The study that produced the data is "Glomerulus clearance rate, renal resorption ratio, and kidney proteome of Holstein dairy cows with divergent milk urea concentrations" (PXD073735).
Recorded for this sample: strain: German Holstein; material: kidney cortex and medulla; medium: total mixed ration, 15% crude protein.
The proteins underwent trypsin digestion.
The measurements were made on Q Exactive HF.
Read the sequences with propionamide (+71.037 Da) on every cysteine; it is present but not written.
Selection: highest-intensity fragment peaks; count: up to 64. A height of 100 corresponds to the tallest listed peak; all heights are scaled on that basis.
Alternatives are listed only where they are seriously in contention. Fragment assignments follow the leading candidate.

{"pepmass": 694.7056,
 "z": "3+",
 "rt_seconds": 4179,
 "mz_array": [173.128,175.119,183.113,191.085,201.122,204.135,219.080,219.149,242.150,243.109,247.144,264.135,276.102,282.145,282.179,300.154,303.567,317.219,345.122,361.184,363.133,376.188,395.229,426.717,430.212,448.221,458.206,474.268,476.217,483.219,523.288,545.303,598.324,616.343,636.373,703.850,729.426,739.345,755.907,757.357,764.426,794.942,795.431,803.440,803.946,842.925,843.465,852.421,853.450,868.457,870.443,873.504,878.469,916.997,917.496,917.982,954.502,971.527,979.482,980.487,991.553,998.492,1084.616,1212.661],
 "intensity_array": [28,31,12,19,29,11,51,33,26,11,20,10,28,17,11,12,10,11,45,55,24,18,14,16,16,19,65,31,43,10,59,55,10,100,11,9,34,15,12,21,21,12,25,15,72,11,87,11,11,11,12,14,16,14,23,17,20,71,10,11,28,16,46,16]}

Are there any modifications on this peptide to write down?
Yes, this peptide has oxidation on M1.

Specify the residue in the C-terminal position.
Arginine, R.

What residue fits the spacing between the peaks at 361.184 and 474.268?
The gap comes to 113.084. The residue that fits is leucine or isoleucine (L/I), residue mass 113.084.

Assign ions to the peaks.
173.128: int SI-CO, 175.119: y1, 183.113: int SI-H2O, 191.085: a2, 201.122: int SI, 219.080: b2, 242.150: int LQ, 243.109: int QN, 264.135: int PPS-H2O, 276.102: b3, 282.145: int PPS, 300.154: int LGE, 345.122: b4-H2O, 361.184: y3, 363.133: b4, 395.229: int SIPP, 448.221: a5, 458.206: b5-H2O, 474.268: y4, 476.217: b5, 523.288: int PPSLQ, 545.303: y5, 598.324: y6-H2O, 616.343: y6, 636.373: int PPSLQL, 729.426: y7, 739.345: b8-H2O, 757.357: b8, 794.942: y15-H2O(2+), 795.431: y15-NH3(2+), 803.946: y15(2+), 843.465: y8, 852.421: b9-H2O, 870.443: b9, 954.502: y9-NH3, 971.527: y9, 980.487: b10-H2O, 998.492: b10, 1084.616: y10, 1212.661: y11

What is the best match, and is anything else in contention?
M[+15.9949]AGSIPPSLQLQNLAALGER [very high, 99%]

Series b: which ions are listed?
b2, b3, b4, b5, b8, b9 and b10.

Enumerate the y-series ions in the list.
y1, y3, y4, y5, y6, y7, y8, y9, y10, y11 and y15.

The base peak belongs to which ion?
For m/z 616.343, the assignment is y6: the last 6 residues (AALGER), charge 1+.

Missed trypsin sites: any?
It has none.